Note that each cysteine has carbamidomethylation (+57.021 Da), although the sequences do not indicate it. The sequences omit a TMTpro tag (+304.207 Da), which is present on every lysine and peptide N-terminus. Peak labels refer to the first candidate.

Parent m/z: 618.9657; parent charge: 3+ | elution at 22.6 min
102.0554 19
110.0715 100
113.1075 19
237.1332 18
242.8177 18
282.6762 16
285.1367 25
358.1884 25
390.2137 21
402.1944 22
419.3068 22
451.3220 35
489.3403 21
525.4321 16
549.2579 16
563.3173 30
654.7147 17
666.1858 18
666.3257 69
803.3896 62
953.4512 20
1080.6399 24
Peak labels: Imm-H at 110.0715 | y5 at 666.3257 | y6 at 803.3896 | b3 at 563.3173 | int(HF) at 285.1367 | y6++ at 402.1944 | y3 at 390.2137 | b6 at 953.4512 | Imm-E at 102.0554
Rank 1: GSNTCEVHFENTR (0.90)
Monoisotopic mass: 1853.8651 Da; Share of listed intensity explained: 58%; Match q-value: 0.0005; Protein: Complex I assembly factor ACAD9, mitochondrial (Acad9, Q8JZN5); Position in protein: 271-283

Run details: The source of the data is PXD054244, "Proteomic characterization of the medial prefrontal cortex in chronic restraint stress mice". The sample under study is from Mus musculus. Sample conditions: material: medial prefrontal cortex. Protease: trypsin. Instrument used: Orbitrap Fusion Lumos.